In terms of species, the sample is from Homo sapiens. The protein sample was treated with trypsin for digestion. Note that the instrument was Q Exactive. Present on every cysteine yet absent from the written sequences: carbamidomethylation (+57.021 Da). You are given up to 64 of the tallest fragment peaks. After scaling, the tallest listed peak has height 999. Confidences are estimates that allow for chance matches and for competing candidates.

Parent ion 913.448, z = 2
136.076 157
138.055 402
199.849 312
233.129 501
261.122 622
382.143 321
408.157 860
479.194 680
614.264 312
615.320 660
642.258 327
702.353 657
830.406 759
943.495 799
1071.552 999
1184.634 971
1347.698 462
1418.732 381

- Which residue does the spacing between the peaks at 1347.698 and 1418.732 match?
  Gap 71.034: alanine (A), residue mass 71.037.

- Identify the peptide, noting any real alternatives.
  PYM[+15.9949]AYLQIQSPAGQSR, probability 99%

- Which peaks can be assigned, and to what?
  615.320: y6, 702.353: y7, 830.406: y8, 943.495: y9, 1071.552: y10, 1184.634: y11, 1347.698: y12, 1418.732: y13, 261.122: b2, 408.157: b3, 479.194: b4, 642.258: b5, 233.129: a2, 614.264: a5, 382.143: int. YM[+15.9949]A, 136.076: immonium Y

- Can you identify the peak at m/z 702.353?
  m/z 702.353 is identified as y7, representing the last 7 residues (SPAGQSR), charge 1+.

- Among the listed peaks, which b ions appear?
  b2, b3, b4 and b5.

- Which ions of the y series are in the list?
  y6, y7, y8, y9, y10, y11, y12 and y13.